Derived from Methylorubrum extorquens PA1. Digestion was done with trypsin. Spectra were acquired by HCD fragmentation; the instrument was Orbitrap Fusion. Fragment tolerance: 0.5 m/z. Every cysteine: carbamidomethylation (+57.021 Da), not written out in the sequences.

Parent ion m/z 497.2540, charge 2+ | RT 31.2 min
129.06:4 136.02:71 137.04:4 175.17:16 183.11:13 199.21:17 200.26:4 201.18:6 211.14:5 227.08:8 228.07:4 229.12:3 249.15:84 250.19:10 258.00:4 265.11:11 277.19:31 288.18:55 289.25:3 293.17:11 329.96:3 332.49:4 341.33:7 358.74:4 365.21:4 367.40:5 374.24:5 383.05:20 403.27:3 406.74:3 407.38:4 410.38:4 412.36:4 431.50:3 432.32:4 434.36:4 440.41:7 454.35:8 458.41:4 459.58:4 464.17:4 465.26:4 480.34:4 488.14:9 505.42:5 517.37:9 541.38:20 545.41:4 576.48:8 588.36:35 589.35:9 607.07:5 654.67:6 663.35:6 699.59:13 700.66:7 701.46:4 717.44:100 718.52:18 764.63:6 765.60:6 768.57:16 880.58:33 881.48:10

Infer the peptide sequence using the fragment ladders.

For precursor m/z 497.2540 and charge 2+: neutral mass 992.493 Da.

y ladder from the C-terminus, baseline water + proton = 19.018:
y1 175.17: +156.15 = R
y2 288.18: +113.01 = L/I
y3 403.27: +115.09 = D
y4 517.37: +114.10 = N
y5 588.36: +70.99 = A
y6 717.44: +129.08 = E
y7 880.58: +163.14 = Y
From the final y ion to the whole peptide (MH+): 112.92 = L/I

The matching peptide is IYEANDLR; 992.493 Da is its calculated mass. The steps do not tell L from I, so the letters chosen there are not shown by the ladders.

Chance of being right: 99%
What each peak is:
* 136.02 = immonium Y
* 175.17 = y1
* 249.15 = a2
* 277.19 = b2
* 288.18 = y2
* 403.27 = y3
* 488.14 = p-H2O²⁺
* 517.37 = y4
* 588.36 = y5
* 589.35 = y5+i
* 717.44 = y6
* 718.52 = y6+i
* 880.58 = y7
* 881.48 = y7+i